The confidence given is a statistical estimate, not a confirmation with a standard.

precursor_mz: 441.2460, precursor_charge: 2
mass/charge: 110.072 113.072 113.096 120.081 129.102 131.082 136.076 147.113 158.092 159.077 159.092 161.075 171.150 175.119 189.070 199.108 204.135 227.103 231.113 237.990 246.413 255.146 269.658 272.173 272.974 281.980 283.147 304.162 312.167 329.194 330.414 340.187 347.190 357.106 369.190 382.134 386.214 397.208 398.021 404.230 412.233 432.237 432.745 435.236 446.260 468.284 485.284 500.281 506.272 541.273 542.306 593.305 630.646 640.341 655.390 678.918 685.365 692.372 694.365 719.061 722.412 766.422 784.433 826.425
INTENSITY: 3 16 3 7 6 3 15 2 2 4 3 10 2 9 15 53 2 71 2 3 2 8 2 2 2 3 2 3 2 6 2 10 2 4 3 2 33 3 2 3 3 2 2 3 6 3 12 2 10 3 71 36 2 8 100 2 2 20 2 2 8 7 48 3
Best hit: PELGVGPGR [confident, 98%]
Monoisotopic mass: 880.4767 Da | Precursor error: +0.9 ppm | Share of listed intensity explained: 63% | Cleavages seen: 7 of 8 | Protein: Dual E2 ubiquitin-conjugating enzyme/E3 ubiquitin-protein ligase BIRC6 (BIRC6, Q9NR09) | Position in protein: 268-276 | Observed mass: 880.477 Da | Order taken from the database: P7-G8
Fragment assignments: y1-17 158.092; y1 175.119; a2 199.108; b2 227.103; y3-17 312.167; y3 329.194; b3 340.187; y4-17 369.190; y4 386.214; b4 397.208; precursor-18^2 432.237; y5 485.284; y6 542.306; y7 655.390; y8-18 766.422; y8 784.433

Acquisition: The sample is from Homo sapiens. Proteolysis was carried out with trypsin. Ion dissociation was performed by HCD.